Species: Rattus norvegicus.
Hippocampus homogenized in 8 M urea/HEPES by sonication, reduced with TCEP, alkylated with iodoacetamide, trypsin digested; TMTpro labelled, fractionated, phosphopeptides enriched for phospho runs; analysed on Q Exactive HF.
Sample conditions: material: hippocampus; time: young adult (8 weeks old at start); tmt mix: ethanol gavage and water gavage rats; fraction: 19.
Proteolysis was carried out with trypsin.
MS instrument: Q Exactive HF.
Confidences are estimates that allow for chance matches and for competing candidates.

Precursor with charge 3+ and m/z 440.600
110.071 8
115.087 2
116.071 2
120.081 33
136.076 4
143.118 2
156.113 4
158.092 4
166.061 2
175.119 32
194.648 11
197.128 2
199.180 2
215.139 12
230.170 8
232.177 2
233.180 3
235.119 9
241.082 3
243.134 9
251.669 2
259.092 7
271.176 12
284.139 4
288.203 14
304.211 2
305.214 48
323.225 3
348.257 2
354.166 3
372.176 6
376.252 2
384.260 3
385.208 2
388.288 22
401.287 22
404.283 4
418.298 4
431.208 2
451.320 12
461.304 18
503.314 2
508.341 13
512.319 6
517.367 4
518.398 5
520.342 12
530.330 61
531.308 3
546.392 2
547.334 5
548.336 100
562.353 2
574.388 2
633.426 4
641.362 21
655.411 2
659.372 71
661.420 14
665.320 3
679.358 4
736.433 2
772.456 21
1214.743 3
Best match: DK[TMTpro]LEEILR (prob. 0.50); or DK[TMTpro]LEELIR (prob. 0.50)
Leucine and isoleucine cannot be told apart here.
Ions assigned for the first candidate: 175.119 is y1, 288.203 is y2, 401.287 is y3, 530.330 is y4, 659.372 is y5, 772.456 is y6, 548.336 is b2, 661.420 is b3, 158.092 is y1-17, 271.176 is y2-17, 384.260 is y3-17, 512.319 is y4-18, 641.362 is y5-18, 531.308 is b2-17, 520.342 is a2, 633.426 is a3, 215.139 is int(LE-28), 241.082 is int(EE-18), 243.134 is int(LE), 259.092 is int(EE), 354.166 is int(LEE-18), 372.176 is int(LEE), 518.398 is int(K[TMTpro]L-28), 546.392 is int(K[TMTpro]L), 305.214 is intact tag